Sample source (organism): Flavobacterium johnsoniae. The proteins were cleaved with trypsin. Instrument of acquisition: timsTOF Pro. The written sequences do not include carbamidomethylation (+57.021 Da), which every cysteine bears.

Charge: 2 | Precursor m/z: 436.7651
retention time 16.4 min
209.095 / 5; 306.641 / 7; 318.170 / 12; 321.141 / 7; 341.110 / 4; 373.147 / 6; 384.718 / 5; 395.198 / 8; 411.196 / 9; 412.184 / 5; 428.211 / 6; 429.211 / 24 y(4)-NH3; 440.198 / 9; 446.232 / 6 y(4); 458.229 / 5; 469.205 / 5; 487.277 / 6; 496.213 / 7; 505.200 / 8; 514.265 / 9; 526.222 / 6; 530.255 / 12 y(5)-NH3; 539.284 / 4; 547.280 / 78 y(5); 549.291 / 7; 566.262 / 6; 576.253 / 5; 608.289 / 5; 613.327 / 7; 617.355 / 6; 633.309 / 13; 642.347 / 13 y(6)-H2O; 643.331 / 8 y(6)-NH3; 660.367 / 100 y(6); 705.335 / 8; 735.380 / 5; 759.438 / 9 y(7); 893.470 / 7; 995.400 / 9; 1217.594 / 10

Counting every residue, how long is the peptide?
It has 8 residues.

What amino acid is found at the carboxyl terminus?
Lysine, symbol K.

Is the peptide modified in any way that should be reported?
No modifications to list.

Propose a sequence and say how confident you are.
LVITQNGK
Confidence: almost certain

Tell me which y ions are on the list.
y4, y5, y6 and y7.

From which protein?
Uncharacterized protein (SAMN05444388_108177, A0A1M5RL74), residues 233 to 240.